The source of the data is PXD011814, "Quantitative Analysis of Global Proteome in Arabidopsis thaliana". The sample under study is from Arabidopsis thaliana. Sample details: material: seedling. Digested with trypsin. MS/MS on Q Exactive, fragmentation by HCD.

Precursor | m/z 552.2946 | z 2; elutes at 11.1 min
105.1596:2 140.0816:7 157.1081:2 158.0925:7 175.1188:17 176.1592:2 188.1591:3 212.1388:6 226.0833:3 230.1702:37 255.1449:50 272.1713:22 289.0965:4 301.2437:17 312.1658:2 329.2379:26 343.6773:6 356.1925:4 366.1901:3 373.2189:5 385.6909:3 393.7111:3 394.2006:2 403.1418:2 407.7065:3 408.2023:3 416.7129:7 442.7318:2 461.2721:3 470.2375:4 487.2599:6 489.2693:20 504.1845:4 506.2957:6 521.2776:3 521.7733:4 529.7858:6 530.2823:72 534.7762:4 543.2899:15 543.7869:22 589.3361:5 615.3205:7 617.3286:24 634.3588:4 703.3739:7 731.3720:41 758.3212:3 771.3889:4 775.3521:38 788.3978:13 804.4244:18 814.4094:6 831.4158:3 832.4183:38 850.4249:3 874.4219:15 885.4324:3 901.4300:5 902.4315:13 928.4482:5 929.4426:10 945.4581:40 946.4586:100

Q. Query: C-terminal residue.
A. R (arginine).

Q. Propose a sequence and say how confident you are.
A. [+229.1629]-VC[+57.0215]QNTPR 99%

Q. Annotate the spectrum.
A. [(255.1449, "y2-NH3"), (731.3720, "b4"), (775.3521, "y6"), (832.4183, "b5"), (230.1702, "tag ion"), (329.2379, "b1"), (617.3286, "b3"), (543.7869, "precursor-NH3²⁺"), (272.1713, "y2"), (489.2693, "b2"), (804.4244, "a5"), (301.2437, "a1"), (175.1188, "y1"), (543.2899, "precursor-H2O²⁺"), (158.0925, "y1-NH3"), (615.3205, "y5"), (703.3739, "a4"), (487.2599, "y4"), (814.4094, "b5-H2O"), (589.3361, "a3"), (373.2189, "y3"), (356.1925, "y3-NH3"), (470.2375, "y4-NH3"), (504.1845, "int C[+57.0215]QNT"), (289.0965, "int C[+57.0215]Q"), (461.2721, "a2"), (758.3212, "y6-NH3"), (403.1418, "int C[+57.0215]QN"), (157.1081, "y1-H2O")]

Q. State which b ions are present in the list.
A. b1, b2, b3, b4 and b5.

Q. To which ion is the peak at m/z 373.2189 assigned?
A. m/z 373.2189 is y3: the last 3 residues (TPR), charge 1+.